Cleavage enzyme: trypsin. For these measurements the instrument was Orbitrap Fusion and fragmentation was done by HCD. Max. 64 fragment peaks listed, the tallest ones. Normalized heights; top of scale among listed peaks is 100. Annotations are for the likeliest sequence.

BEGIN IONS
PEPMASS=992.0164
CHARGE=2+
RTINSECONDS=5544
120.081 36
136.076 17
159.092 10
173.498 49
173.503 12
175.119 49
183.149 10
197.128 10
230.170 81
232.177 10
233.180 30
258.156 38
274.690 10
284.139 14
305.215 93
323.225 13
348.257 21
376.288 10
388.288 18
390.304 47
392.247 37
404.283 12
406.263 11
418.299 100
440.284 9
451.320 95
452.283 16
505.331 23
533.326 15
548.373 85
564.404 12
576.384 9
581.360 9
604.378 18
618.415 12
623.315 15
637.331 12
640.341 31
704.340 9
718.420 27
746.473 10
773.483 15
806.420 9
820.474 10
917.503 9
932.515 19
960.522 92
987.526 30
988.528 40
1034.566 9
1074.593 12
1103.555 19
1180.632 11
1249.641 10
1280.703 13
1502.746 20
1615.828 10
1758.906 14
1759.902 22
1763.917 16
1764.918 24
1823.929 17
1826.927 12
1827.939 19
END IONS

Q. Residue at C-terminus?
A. Arginine, R.

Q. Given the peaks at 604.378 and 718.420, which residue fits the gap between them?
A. Between the peaks lies a gap of 114.042, matching asparagine (N), for which the residue mass is 114.043.

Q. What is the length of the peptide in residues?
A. Length: 14 residues.

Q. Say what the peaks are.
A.
| m/z | ion |
|---|---|
| 120.081 | imm(F) |
| 159.092 | imm(W) |
| 175.119 | y1 |
| 258.156 | y2-CH4SO |
| 305.215 | cleaved tag |
| 390.304 | a1 |
| 418.299 | b1 |
| 576.384 | a2 |
| 604.378 | b2 |
| 640.341 | y6-CH4SO |
| 704.340 | y6 |
| 718.420 | b3 |
| 932.515 | b5 |
| 987.526 | y9-CH4SO |
| 1180.632 | b7 |

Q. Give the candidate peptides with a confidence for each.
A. [TMTpro]-LWNVDTFVPVGEM[Oxidation]R
Conf.: 0.98

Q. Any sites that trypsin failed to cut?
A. Zero.

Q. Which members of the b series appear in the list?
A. b1, b2, b3, b5 and b7.

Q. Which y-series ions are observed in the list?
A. y1 and y6.